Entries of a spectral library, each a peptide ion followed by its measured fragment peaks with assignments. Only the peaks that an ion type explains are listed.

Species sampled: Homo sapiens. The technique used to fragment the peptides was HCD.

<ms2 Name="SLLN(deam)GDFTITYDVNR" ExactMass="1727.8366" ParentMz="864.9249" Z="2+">
<masses>120.081 136.076 173.128 175.119 201.123 229.118 263.104 288.082 314.208 388.230 401.166 503.257 666.320 764.870 767.368 880.455 981.495 1128.573 1243.596 1300.615 1398.623 1415.641 1528.729</masses>
<heights>58 33 89 32 100 23 7 21 10 20 35 28 35 9 70 39 38 37 21 20 9 75 7</heights>
<label>"F immonium" "Y immonium" "a2" "y1" "b2" "int LN(deam)" "int DF" "int N(deam)GD" "b3" "y3" "int LN(deam)GD" "y4" "y5" "y13++" "y6" "y7" "y8" "y9" "y10" "y11" "y12-NH3" "y12" "y13"</label>
</ms2>
Match probability: 99%

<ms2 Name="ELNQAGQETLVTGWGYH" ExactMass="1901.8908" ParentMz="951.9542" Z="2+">
<masses>101.071 102.055 110.072 129.066 136.076 156.077 186.087 200.103 215.139 225.123 228.134 240.098 243.109 243.133 258.109 314.146 319.140 339.166 356.192 357.175 376.161 386.166 467.224 485.234 538.262 539.251 556.272 562.241 595.284 619.262 702.301 720.309 723.341 819.377 852.383 932.463 1033.509 1144.545 1162.552 1273.588 1290.613 1329.627 1330.610 1347.631 1400.658 1401.646 1418.669 1529.707</masses>
<heights>6 6 17 7 13 60 5 8 27 23 6 6 49 19 7 10 12 34 29 17 44 5 29 18 27 7 23 20 6 54 6 100 6 52 6 27 37 9 34 10 12 9 12 87 5 7 51 6</heights>
<label>"Q immonium" "a1" "H immonium" "int AG" "Y immonium" "y1" "int GQ" "int QA" "a2" "b2-H2O" "int LN" "int QE-H2O" "int NQ" "b2" "int QE" "int NQA" "y2" "b3-H2O" "int LNQ" "b3" "y3" "int AGQE" "b4-H2O" "b4" "b5-H2O" "b5-NH3" "b5" "y4" "b6-H2O" "y5" "y6-H2O" "y6" "b7-H2O" "y7" "b8-H2O" "y8" "y9" "y10-H2O" "y10" "y11-NH3" "y11" "y12-H2O" "y12-NH3" "y12" "y13-H2O" "y13-NH3" "y13" "y14-NH3"</label>
</ms2>
Match probability: 99%

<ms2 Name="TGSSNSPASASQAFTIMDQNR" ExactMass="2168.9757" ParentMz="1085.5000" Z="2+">
<masses>289.162 417.221 517.193 532.250 534.220 663.295 776.378 842.361 877.425 1024.493 1095.529 1223.587 1310.619 1381.679 1468.680</masses>
<heights>11 59 21 23 24 100 29 19 70 60 20 23 75 50 53</heights>
<label>"y2" "y3" "b6-NH3" "y4" "b6" "y5" "y6" "b10-H2O" "y7" "y8" "y9" "y10" "y11" "y12" "y13"</label>
</ms2>
Match probability: 99%

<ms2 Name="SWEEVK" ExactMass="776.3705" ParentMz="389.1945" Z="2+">
<masses>129.104 130.088 147.114 159.093 228.173 231.101 241.084 246.126 246.183 256.110 259.095 274.121 337.166 340.154 345.680 357.216 358.166 375.226 403.165 445.175 486.260 504.272 532.210 690.351</masses>
<heights>17 11 26 10 5 5 4 84 40 1 21 36 16 1 5 12 4 6 1 4 43 100 2 23</heights>
<label>"y1-H2O" "y1-NH3" "y1" "W immonium" "y2-H2O" "int EE-CO" "int EE-H2O" "a2" "y2" "b2-H2O" "int EE" "b2" "y5-NH3++" "int EEV-H2O" "y5++" "y3-H2O" "int EEV" "y3" "b3" "int WEE" "y4-H2O" "y4" "b4" "y5"</label>
</ms2>
Match probability: 98%